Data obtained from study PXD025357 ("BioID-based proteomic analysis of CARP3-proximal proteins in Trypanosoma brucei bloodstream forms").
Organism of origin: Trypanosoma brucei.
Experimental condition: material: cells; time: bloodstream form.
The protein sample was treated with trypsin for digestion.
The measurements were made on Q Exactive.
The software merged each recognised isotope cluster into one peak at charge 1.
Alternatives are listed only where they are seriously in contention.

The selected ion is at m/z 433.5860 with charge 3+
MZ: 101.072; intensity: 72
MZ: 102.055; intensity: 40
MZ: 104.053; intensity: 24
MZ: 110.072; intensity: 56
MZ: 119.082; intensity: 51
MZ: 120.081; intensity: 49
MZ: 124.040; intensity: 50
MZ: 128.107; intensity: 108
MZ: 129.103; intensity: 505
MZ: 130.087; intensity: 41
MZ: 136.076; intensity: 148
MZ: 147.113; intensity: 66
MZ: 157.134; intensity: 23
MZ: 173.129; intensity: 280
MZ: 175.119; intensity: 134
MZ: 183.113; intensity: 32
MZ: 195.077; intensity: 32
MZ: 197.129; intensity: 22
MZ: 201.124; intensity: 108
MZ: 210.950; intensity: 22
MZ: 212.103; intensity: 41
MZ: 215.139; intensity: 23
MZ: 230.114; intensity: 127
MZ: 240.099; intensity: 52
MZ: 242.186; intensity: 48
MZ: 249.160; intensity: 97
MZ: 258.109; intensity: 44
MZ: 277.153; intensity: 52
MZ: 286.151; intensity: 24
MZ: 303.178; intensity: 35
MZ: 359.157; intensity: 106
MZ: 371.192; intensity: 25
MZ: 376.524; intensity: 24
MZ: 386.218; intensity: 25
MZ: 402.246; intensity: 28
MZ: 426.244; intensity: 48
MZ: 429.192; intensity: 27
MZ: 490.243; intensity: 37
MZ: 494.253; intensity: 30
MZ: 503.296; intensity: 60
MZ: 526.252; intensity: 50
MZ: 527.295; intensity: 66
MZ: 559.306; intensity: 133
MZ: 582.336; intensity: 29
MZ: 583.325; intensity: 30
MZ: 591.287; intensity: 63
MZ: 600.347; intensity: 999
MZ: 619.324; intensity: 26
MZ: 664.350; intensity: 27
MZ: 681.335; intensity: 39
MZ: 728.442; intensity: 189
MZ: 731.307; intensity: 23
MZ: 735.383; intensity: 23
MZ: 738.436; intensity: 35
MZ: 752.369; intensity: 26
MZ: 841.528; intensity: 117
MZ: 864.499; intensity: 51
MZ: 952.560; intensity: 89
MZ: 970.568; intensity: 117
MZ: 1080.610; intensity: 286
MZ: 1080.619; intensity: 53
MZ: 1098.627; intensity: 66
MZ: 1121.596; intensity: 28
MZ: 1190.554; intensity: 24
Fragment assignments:
Q immonium: 101.072
E immonium: 102.055
a_2: 173.129
y_1: 175.119
b_2-H2O: 183.113
b_2: 201.124
int. TQ-H2O: 212.103
int. TQ: 230.114
int. QE-H2O: 240.099
int. LK: 242.186
int. QE: 258.109
y_2-NH3: 286.151
y_2: 303.178
int. TQE: 359.157
int. QEL: 371.192
y_3: 402.246
y_4: 503.296
y_5-H2O: 582.336
y_5-NH3: 583.325
y_5: 600.347
y_6: 728.442
y_7: 841.528
y_8-H2O: 952.560
y_8: 970.568
y_9-H2O: 1080.619
y_9: 1098.627
ID: VTQELKPTVQR
Est. probability: 99%
Monoisotopic mass: 1297.7354 Da | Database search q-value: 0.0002 | Protein: NOT1 (Tb10.70.6450, Q38C90) | Residues: 1228-1238 | Organism: Trypanosoma brucei | Neutral mass: 1297.736 Da | Residues the ladder does not order: V1-T2